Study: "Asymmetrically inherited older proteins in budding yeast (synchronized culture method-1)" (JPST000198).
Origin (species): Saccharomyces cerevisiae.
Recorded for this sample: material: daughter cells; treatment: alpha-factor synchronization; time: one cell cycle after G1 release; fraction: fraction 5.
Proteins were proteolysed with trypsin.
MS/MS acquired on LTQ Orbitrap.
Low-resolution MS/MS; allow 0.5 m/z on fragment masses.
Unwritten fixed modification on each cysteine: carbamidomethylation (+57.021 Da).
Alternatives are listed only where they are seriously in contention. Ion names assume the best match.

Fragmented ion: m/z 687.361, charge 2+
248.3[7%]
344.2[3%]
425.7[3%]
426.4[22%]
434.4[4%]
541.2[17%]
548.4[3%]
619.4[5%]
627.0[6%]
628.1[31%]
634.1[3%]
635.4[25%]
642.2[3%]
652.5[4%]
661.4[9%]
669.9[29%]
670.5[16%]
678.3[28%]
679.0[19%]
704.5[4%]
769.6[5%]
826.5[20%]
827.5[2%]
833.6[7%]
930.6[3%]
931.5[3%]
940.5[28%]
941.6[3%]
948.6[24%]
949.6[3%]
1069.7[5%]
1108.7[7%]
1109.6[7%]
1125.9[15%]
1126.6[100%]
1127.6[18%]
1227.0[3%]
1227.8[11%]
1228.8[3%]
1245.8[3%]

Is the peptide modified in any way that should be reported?
Yes, namely a heavy SILAC label on K2 and a heavy SILAC label on K12.

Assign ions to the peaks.
426.4,y3
541.2,y4
670.5,y5
769.6,y6
826.5,y7
940.5,y8
1069.7,y9
1126.6,y10
434.4,b4
548.4,b5
704.5,b7
833.6,b8
948.6,b9
652.5,y5-H2O
1109.6,y10-NH3
930.6,b9-H2O
931.5,b9-NH3
678.3,prec-H2O++
827.5,y7 13C
941.6,y8 13C
949.6,b9 13C
1127.6,y10 13C

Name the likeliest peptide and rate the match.
LK[Label:13C(6)]GENGVEDCLK[Label:13C(6)] (99%)

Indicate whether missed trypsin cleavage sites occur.
Missed sites: 0.

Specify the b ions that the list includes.
b4, b5, b7, b8 and b9.

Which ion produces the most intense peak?
At m/z 1126.6: y10, corresponding to the last 10 residues (GENGVEDCLK), charge 1+.